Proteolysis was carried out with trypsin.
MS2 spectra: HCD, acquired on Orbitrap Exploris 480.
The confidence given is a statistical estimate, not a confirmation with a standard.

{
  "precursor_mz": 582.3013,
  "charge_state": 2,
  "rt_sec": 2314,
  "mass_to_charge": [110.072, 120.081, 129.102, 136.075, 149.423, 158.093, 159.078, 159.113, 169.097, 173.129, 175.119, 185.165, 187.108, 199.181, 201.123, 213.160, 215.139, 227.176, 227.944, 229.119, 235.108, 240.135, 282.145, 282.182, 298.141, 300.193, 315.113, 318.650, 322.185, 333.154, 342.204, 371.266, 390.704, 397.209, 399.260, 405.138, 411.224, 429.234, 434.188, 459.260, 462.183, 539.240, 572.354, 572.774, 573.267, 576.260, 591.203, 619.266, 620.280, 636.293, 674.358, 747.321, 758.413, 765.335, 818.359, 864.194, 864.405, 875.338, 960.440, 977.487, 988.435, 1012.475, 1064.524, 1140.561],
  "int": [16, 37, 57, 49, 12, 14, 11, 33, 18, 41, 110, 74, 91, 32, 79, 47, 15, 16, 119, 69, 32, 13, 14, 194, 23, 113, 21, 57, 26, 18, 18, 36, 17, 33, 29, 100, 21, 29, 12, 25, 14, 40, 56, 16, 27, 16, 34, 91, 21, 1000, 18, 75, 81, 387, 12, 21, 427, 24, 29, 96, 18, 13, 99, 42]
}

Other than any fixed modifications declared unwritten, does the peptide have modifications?
Yes, carbamidomethylation on C8.

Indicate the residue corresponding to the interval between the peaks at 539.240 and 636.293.
The gap is 97.053, which matches proline (P), residue mass 97.053.

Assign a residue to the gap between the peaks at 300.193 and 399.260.
The gap comes to 99.067. The residue that fits is valine (V), residue mass 99.068.

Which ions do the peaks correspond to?
175.12 is y1 +R | 322.19 is y2 +F | 539.24 is y4 +GC(cam) | 636.29 is y5 +P | 318.65 is y5++ | 765.34 is y6 +E | 864.41 is y7 +V | 977.49 is y8 +I | 1064.52 is y9 +S | 187.11 is b2 +VS | 300.19 is b3 +I | 399.26 is b4 +V | 158.09 is y1-NH3 | 619.27 is y5-NH3 | 747.32 is y6-H2O | 169.10 is b2-H2O | 282.18 is b3-H2O | 159.11 is a2 | 371.27 is a4 | 173.13 is SI-CO internal | 185.17 is IV-CO internal | 201.12 is SI internal | 213.16 is IV internal | 229.12 is VE internal | 315.11 is PGC(cam) internal | 342.20 is IVE internal | 429.23 is SIVE internal | 462.18 is PGC(cam)F internal | 120.08 is immonium F

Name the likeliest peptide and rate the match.
VSIVEPGC(cam)FR (prob. 99%)

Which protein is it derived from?
17-beta-hydroxysteroid dehydrogenase type 6 (HSD17B6, G5BB63, Heterocephalus glaber), residues 201 to 210.

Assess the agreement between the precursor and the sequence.
The calculated value is m/z 582.2975, and the resulting error is +6.5 ppm.

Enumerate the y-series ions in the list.
y1, y2, y4, y5, y6, y7, y8 and y9.